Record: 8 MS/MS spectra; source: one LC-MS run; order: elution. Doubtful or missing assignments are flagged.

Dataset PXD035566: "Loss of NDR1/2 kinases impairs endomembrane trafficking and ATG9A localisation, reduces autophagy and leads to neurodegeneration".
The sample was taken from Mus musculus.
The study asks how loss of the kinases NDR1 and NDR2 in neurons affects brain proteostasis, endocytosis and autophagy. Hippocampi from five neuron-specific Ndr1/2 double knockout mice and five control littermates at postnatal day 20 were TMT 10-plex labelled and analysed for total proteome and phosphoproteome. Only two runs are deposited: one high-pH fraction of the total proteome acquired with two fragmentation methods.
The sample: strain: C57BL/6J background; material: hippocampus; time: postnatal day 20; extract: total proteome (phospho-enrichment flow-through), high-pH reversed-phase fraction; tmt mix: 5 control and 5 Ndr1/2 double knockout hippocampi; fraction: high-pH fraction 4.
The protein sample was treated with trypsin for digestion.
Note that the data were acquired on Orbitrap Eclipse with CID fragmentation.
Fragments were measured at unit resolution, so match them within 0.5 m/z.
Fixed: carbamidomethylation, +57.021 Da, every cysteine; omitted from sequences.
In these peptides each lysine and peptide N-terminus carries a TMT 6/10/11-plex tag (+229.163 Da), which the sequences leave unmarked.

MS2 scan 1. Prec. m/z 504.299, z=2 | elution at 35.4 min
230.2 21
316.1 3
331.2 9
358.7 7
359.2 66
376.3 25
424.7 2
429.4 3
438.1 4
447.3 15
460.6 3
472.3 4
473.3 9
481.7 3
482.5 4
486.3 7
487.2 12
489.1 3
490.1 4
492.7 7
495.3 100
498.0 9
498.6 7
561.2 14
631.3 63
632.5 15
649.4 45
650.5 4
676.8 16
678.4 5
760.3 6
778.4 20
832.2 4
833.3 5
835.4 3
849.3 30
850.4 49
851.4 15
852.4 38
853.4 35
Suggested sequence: not identified

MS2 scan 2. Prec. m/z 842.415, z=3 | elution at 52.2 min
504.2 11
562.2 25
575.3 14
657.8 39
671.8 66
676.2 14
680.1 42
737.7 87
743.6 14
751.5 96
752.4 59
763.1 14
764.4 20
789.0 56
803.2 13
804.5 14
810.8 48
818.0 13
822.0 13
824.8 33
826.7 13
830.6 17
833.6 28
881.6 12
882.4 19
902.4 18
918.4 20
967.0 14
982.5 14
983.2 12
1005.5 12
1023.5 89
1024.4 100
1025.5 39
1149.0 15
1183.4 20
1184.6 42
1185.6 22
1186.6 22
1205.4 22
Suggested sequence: none found

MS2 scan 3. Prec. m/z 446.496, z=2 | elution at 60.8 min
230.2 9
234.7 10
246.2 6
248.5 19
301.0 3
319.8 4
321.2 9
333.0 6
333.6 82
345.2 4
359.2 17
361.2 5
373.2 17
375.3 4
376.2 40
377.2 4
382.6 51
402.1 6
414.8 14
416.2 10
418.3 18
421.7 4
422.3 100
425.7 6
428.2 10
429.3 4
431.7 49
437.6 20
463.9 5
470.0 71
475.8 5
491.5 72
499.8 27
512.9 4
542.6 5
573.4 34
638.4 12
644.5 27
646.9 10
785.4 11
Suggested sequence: no confident match

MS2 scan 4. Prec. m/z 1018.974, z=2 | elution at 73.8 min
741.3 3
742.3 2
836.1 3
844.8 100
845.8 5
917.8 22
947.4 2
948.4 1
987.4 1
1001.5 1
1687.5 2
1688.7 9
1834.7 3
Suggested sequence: no peptide assigned

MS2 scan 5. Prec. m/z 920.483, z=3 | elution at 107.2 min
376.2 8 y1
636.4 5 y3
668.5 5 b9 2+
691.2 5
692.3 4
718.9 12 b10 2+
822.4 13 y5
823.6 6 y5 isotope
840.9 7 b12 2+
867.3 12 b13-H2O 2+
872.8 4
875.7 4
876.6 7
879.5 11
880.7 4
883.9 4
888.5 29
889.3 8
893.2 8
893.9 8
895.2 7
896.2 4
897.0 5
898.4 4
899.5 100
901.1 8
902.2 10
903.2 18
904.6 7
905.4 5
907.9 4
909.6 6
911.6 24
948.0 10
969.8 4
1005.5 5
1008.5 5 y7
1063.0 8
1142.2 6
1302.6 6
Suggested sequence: TREFLNESETPM(+15.99)ASVGEFLK
Confidence: 80%

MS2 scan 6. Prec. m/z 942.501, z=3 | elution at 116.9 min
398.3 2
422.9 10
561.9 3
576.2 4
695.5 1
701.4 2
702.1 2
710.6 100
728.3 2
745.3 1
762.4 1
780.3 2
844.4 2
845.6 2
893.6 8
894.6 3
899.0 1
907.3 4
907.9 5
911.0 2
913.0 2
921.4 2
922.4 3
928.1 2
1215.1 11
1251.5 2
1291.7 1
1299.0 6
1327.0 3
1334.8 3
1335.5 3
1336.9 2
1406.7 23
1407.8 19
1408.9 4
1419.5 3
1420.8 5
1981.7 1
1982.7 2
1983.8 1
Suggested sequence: no confident match

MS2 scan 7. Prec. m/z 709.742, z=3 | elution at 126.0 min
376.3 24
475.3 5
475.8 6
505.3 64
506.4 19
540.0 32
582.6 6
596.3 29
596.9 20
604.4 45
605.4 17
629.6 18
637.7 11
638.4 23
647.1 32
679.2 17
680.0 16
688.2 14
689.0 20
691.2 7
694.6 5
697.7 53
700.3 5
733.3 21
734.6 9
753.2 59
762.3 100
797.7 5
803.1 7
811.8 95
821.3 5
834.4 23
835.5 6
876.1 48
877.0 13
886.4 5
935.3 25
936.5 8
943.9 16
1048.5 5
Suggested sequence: no peptide assigned

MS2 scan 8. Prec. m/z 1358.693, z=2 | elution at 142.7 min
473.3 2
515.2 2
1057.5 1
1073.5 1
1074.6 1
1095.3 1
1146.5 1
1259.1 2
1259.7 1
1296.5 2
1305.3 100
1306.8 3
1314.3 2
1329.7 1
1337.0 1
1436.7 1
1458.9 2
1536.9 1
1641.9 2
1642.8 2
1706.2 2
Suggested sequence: no peptide assigned